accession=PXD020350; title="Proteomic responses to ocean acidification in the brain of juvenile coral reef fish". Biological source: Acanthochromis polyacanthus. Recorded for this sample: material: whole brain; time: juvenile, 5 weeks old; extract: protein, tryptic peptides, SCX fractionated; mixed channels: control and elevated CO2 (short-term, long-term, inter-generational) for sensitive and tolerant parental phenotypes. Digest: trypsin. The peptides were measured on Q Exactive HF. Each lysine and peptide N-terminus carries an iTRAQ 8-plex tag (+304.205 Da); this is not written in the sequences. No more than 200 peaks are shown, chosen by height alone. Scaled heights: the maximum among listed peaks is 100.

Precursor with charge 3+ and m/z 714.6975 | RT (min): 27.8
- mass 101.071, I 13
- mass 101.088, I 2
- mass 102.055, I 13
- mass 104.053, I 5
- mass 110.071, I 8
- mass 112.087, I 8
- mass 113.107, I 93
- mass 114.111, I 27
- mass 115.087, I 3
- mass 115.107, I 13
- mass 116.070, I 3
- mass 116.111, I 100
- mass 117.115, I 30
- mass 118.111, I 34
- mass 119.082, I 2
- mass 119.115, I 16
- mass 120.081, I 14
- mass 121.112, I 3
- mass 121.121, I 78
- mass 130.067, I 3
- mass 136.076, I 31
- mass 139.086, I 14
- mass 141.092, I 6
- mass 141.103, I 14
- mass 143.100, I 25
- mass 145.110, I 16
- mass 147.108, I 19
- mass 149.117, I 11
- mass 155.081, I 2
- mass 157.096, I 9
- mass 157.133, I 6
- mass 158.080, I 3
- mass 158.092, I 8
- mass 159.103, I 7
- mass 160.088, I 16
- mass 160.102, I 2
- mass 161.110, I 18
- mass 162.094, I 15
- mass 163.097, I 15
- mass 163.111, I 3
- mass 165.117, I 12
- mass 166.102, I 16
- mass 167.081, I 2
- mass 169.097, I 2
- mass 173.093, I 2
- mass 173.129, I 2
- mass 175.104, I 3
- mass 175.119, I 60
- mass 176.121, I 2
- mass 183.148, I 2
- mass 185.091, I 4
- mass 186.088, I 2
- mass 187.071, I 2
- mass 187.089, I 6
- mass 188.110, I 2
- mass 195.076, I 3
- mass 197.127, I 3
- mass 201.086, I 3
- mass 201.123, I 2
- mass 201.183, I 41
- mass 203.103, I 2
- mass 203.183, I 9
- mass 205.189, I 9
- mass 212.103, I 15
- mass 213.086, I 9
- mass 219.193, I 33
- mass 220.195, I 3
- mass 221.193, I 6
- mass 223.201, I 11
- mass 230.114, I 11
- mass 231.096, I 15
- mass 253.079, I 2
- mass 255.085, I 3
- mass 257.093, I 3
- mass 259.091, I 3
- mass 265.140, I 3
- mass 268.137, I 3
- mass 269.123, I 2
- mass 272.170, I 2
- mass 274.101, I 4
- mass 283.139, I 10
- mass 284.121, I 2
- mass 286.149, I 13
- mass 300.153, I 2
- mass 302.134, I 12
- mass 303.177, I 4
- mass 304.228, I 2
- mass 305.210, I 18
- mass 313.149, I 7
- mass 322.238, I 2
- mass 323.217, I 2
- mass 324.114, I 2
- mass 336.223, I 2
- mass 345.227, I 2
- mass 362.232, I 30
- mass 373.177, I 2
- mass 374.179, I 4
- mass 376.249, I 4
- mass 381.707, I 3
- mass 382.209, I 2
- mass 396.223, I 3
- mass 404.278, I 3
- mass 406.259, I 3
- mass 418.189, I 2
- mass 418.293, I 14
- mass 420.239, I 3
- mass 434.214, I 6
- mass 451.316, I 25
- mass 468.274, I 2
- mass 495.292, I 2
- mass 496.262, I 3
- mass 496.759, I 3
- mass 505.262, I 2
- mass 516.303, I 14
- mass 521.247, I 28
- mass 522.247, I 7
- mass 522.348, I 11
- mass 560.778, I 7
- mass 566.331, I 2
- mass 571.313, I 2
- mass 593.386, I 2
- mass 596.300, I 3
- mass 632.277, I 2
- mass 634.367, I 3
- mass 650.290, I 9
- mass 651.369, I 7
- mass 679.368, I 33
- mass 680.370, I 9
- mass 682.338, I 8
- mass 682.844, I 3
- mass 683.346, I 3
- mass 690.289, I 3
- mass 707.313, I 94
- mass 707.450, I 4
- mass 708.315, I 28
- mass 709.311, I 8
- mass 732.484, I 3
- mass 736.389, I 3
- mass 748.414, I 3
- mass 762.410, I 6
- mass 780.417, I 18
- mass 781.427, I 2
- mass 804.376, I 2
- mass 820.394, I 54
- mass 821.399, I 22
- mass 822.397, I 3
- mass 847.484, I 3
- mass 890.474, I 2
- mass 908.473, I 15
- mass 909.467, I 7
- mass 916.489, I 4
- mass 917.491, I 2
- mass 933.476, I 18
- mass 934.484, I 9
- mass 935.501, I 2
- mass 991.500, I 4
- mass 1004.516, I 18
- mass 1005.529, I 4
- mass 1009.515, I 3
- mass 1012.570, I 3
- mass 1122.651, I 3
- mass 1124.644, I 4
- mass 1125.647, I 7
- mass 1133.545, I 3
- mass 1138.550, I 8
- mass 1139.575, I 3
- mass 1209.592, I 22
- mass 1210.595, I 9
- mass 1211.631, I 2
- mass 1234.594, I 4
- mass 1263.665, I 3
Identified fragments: y1 +R 175.119; y2 +Q 303.177; y3 +M 434.214; y4 +S 521.247; y5 +E 650.290; y6 +G 707.313; y7 +L 820.394; y8 +I 933.476; y9 +A 1004.516; y10 +E 1133.545; y11 +T 1234.594; b1 +G 362.232; b3 +PG 516.303; b4 +Y 679.368; b5 +T 780.417; b6 +Q 908.473; b7 +T 1009.515; b8 +E 1138.550; b9 +A 1209.592; y1-NH3 158.092; y2-NH3 286.149; y5-H2O 632.277; y6-NH3 690.289; b5-H2O 762.410; b6-H2O 890.474; b7-H2O 991.500; a4 651.369; internal PG 155.081; internal EA-CO 173.093; internal GE 187.071; internal EA 201.086; internal TE-CO 203.103; internal TQ-H2O 212.103; internal TE-H2O 213.086; internal TQ 230.114; internal TE 231.096; internal GES 274.101; internal TEA-H2O 284.121; internal LGE 300.153; internal TEA 302.134; Q immonium 101.071; E immonium 102.055; M immonium 104.053; R-NH3 immonium 112.087; Y immonium 136.076; whole tag 305.210; tag reporter 113.107; tag reporter 114.111; tag reporter 115.107; tag reporter 116.111; tag reporter 117.115; tag reporter 118.111; tag reporter 119.115; tag reporter 121.112; tag reporter 121.121; y1 iso1 176.121; y4 iso1 522.247; b4 iso1 680.370; y6 iso1 708.315; b5 iso1 781.427; y7 iso1 821.399; y7 iso2 822.397; y8 iso1 934.484; b9 iso1 1210.595
Candidates, best first: {"GPGYTQTEAILGESMQR": 0.99}
PTMs: only the fixed ones
Chemical formula: C84[13C]7H148N25[15N]O31S
Calculated monoisotopic mass: 2141.0730 Da
Precursor error: -1.1 ppm
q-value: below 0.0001
Precursor neutral mass: 2141.071 Da
Residues the ladder does not order: P2-G3
Probable co-eluting peptide: TIDNVSLTDVANAAK, charge 3, m/z 714.07; its peaks: y1 451.316; y2 522.348; y3 593.386; b3 634.367; b4 748.414; b5 847.484; b9 1263.665